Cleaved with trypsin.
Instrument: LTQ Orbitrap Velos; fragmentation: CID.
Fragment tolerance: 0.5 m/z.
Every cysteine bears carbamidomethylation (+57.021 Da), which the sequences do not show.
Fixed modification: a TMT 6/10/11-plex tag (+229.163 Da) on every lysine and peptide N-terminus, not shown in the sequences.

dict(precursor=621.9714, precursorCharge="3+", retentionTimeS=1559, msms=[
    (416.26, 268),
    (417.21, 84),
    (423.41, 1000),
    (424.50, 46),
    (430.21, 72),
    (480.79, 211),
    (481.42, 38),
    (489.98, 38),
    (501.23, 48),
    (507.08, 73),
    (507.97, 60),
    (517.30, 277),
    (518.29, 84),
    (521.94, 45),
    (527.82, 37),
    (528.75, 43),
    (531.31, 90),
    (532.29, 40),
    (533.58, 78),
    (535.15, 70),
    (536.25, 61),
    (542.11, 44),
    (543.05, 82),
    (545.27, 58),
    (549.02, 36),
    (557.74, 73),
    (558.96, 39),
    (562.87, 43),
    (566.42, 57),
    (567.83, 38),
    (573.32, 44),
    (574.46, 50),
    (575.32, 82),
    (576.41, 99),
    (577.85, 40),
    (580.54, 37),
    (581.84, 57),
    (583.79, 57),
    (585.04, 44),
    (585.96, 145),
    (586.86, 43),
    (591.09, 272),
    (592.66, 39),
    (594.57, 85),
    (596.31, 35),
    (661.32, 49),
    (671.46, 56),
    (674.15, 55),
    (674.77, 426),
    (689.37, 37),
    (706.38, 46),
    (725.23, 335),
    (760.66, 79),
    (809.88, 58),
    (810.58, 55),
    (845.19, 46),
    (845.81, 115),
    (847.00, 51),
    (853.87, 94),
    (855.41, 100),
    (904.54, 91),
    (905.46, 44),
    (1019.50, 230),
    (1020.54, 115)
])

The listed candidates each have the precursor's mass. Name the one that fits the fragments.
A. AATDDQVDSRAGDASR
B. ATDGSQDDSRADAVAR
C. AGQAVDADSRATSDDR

Chosen: B (ATDGSQDDSRADAVAR). Tally of matched b and y ions: 3 for A, 14 for B and 3 for C.

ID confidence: firm, 99%
Peak assignments:
416.26	y4
417.21	y4 M+1
423.41	y8++
480.79	y9++
517.30	b3
518.29	b3 M+1
531.31	y5
532.29	y5 M+1
574.46	b4
661.32	b5
674.77	y13++
725.23	b12++
809.88	b14++
845.81	b15++
904.54	b7
905.46	b7 M+1
1019.50	b8
1020.54	b8 M+1